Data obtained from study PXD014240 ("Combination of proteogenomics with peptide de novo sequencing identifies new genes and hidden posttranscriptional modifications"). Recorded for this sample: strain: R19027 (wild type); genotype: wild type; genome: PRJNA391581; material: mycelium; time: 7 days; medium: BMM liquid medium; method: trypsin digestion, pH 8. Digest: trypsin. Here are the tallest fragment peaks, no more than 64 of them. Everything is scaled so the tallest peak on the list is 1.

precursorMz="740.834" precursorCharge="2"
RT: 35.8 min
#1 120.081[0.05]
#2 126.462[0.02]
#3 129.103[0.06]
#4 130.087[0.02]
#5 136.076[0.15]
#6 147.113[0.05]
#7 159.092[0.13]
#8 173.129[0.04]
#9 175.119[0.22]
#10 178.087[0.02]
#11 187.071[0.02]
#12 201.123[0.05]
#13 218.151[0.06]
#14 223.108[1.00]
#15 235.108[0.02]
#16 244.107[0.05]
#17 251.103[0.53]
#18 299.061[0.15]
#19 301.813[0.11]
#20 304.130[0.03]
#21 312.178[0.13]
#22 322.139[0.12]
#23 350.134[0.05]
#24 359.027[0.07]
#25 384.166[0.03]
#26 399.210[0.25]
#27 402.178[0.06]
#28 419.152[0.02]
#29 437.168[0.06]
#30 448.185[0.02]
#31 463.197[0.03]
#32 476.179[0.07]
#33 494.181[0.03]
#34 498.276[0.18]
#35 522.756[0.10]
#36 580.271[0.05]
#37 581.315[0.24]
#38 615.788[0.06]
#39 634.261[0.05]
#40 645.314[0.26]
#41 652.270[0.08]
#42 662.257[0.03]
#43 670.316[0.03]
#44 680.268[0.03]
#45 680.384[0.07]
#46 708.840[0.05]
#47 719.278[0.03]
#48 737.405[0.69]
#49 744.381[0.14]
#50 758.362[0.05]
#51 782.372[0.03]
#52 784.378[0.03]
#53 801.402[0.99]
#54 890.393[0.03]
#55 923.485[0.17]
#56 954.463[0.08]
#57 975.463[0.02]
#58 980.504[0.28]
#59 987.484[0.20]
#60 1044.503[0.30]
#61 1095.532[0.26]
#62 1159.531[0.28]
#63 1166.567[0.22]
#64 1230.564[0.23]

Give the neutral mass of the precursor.
A neutral mass of 1479.653 Da follows from (m/z − 1.00728) × 2.

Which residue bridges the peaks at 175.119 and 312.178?
That is a gap of 137.059, so it matches histidine (H) (residue mass 137.059).

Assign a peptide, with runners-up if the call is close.
SYADGWGVM(ox)VSHR - secure

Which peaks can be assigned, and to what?
mz,ion
136.08,Y immonium
159.09,W immonium
175.12,y1
187.07,internal-AD
223.11,a2
235.11,internal-YA
244.11,internal-GW
251.10,b2
304.13,b3-H2O
312.18,y2
322.14,b3
350.13,internal-YAD
399.21,y3
419.15,b4-H2O
437.17,b4
476.18,b5-H2O
498.28,y4
522.76,y9++
580.27,y10++
581.32,y5-CH4SO
615.79,y11++
645.31,y5
652.27,a6
662.26,b6-H2O
680.27,b6
680.38,y6-CH4SO
708.84,precursor-CH4SO++
719.28,b7-H2O
737.41,y7-CH4SO
744.38,y6
784.38,y7-NH3
801.40,y7
923.49,y8-CH4SO
980.50,y9-CH4SO
987.48,y8
1044.50,y9
1095.53,y10-CH4SO
1159.53,y10
1166.57,y11-CH4SO
1230.56,y11

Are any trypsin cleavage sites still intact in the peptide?
Zero missed sites.

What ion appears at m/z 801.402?
It is y7 at m/z 801.402: the last 7 residues (GVMVSHR), charge 1+.